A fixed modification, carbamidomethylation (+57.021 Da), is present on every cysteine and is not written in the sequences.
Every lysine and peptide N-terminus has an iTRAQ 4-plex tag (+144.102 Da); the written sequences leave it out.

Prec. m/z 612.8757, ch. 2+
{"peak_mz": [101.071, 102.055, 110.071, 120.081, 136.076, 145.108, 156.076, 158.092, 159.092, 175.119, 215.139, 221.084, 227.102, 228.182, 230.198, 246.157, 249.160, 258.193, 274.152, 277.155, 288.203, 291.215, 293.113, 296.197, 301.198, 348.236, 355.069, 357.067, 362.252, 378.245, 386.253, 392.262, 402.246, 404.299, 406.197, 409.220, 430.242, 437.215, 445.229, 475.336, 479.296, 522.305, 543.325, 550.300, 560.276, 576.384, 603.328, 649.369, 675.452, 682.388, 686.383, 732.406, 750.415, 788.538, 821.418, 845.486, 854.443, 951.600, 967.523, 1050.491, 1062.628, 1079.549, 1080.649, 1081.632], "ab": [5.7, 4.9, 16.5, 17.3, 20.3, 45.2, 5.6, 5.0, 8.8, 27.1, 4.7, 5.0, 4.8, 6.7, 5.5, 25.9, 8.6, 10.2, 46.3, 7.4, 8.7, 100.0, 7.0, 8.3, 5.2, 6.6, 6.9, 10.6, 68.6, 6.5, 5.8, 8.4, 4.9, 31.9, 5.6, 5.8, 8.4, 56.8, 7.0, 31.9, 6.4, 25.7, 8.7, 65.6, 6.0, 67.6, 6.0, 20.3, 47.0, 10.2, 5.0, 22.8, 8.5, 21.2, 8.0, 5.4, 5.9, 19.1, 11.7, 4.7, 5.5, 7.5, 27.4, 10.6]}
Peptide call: EYLVTLAK (prob. 99%)
Mods: only the fixed ones
Chemical formula: C52[13C]6H97N11[15N]2O15
Calculated monoisotopic mass: 1223.7369 Da
Error: -0.1 ppm
Bonds covered: 7 of 7
Protein's organism: Mus musculus
Matched peaks: 291.215 y1, 362.252 y2, 475.336 y3, 576.384 y4, 675.452 y5, 788.538 y6, 951.600 y7, 274.152 b1, 437.215 b2, 550.300 b3, 649.369 b4, 750.415 b5, 732.406 b5-18, 845.486 b6-18, 246.157 a1, 409.220 a2, 522.305 a3, 215.139 int. TL, 249.160 int. YL-28, 277.155 int. YL, 102.055 imm E, 136.076 imm Y, 145.108 tag ion

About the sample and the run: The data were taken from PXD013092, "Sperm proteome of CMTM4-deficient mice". Sample: Mus musculus. Sample conditions: material: sperm; itraq mix: Cmtm4 knockout and wild type. The protein sample was treated with trypsin for digestion. Instrument of acquisition: Q Exactive.